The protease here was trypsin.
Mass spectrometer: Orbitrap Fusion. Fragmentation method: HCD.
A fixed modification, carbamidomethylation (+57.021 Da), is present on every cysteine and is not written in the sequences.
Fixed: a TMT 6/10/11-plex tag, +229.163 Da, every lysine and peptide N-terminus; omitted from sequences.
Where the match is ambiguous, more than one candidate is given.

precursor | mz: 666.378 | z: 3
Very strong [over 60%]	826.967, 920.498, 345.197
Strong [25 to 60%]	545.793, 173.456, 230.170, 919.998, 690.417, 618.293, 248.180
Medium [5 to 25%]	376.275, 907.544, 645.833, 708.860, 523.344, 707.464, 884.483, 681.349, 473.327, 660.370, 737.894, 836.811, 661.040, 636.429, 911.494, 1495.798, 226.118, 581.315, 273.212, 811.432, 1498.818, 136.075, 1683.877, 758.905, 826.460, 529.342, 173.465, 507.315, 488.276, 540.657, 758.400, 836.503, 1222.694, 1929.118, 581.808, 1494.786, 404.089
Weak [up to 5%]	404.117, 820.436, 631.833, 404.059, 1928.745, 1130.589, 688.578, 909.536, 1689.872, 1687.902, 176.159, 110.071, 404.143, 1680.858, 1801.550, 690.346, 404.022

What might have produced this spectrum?
N[Deamidated]GTDKDAEALFK
Confidence: 99%

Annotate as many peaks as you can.
376.275 y1 | 523.344 y2 | 636.429 y3 | 707.464 y4 | 836.503 y5 | 907.544 y6 | 690.417 y8++ | 826.967 y11++ | 345.197 b1 | 618.293 b4 | 488.276 b5++ | 545.793 b6++ | 581.315 b7++ | 645.833 b8++ | 681.349 b9++ | 737.894 b10++ | 811.432 b11++ | 660.370 precursor-H2O+++ | 230.170 intact tag